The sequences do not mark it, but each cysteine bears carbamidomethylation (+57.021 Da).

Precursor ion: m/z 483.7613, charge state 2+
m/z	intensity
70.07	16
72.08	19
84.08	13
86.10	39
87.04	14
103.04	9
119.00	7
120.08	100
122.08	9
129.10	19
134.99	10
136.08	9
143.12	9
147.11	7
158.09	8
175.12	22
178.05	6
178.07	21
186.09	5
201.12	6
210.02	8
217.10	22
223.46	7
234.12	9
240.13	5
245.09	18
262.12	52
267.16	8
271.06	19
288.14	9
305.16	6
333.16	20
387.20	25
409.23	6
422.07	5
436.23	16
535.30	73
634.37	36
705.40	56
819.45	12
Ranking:
- FNAVVNFR	99%
Modifications: none | Molecular formula: C45H67N13O11 | Precursor mass error: -0.3 ppm | Cleavages seen: 6 of 7 | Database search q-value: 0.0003 | From protein: Membrane protein PTM1 (PTM1, P32857) | Residues: 175-182 | Precursor neutral mass: 965.508 Da | Order taken from the database: N6-F7
Peak annotations: imm. V (72.08), imm. F (120.08), y(1)-NH3 (158.09), y(1) (175.12), internal NA (186.09), a(2) (234.12), b(2)-NH3 (245.09), b(2) (262.12), a(3) (305.16), b(3) (333.16), y(3) (436.23), y(4) (535.30), y(5) (634.37), y(6) (705.40), y(7) (819.45)

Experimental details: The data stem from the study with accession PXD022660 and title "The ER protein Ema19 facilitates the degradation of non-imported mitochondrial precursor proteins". Species in the dataset: Chlamydomonas reinhardtii and Saccharomyces cerevisiae. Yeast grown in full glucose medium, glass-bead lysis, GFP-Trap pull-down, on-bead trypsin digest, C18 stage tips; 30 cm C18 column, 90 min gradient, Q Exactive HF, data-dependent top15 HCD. Sample details: material: cell lysate; medium: full medium with 2% glucose; extract: GFP-Trap co-immunoprecipitation, on-bead tryptic digest. The digest was prepared with trypsin. MS instrument: Q Exactive HF. Peaks come from MaxQuant's processed lists, in which most multiply charged fragments are given as 1+.